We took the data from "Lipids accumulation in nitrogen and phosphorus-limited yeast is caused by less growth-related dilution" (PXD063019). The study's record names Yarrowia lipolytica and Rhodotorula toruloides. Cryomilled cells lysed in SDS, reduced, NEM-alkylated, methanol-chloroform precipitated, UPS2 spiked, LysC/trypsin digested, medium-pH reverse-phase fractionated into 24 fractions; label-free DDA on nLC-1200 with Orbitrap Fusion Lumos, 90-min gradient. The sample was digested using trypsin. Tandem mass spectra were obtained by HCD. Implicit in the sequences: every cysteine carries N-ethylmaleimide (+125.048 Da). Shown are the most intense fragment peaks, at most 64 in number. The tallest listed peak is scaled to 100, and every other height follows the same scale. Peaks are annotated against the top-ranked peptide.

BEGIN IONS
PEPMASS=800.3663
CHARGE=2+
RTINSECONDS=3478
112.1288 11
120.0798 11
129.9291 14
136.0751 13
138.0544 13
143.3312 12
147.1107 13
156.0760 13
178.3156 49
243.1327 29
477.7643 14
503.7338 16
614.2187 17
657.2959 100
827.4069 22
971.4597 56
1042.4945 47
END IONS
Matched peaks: y1+ = 156.0760, y6+ = 657.2959, y8+ = 827.4069, y10+ = 971.4597, y11+ = 1042.4945, b2+ = 243.1327, immonium F = 120.0798
Sequences that fit:
1. LEEDAAGSGIPDAFAH [90%]
Elemental formula: C69H102N18O26; Precursor mass error: -2.0 ppm; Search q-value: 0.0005; Specificity: one end was not made by the enzyme; Residues the ladder does not order: L1-E2, E3-A5, G7-S8, G9-I10, P11-A15